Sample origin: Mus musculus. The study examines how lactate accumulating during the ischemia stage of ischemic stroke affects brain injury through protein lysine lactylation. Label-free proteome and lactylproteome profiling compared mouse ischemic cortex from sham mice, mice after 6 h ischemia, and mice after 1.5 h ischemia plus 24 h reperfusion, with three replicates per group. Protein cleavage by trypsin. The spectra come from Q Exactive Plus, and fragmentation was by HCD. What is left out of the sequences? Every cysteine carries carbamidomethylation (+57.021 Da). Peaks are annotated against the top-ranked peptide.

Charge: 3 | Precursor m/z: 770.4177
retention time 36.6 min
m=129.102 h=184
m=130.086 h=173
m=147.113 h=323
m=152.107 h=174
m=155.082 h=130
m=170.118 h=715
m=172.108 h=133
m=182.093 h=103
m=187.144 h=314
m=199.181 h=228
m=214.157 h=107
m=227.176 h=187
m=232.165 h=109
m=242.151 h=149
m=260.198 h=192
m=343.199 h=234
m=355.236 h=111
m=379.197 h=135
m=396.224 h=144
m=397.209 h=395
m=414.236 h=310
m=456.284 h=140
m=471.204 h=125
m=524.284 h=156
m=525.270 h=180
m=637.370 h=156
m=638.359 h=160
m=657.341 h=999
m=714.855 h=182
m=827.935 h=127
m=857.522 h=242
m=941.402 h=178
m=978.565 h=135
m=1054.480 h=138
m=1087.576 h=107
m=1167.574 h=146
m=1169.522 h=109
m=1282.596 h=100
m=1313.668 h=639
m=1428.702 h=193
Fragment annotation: 129.102 [y1-H2O], 130.086 [y1-NH3], 147.113 [y1], 172.108 [a2], 182.093 [b2-H2O], 187.144 [y3++], 199.181 [internal-LL-CO], 214.157 [internal-QL-CO], 227.176 [internal-LL], 242.151 [internal-QL], 260.198 [y2], 343.199 [internal-K(hib)Q], 355.236 [internal-QLL], 396.224 [b3-H2O], 397.209 [b3-NH3], 414.236 [b3], 456.284 [internal-K(hib)QL], 524.284 [b4-H2O], 525.270 [b4-NH3], 637.370 [b5-H2O], 657.341 [y11++], 714.855 [y12++], 827.935 [y14++], 857.522 [y7], 978.565 [b8-H2O], 1087.576 [y9], 1313.668 [y11], 1428.702 [y12]
Match: QAK(hib)QLLIDPEDDVRDNILK
Confidence in the match: 90%
PTMs: hydroxyisobutyrylation on K3; Molecular formula: C100H169N27O35; Monoisotopic mass: 2308.2274 Da; Precursor error: +1.7 ppm; Intensity explained: 75%; Cleavages seen: 9 of 18; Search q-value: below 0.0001; Protein match: Cadherin-2 (Cdh2, P15116); Organism: Mus musculus; Order not fixed by the main ion series: Q1-K3, Q4-L5, P9-E10, V13-N16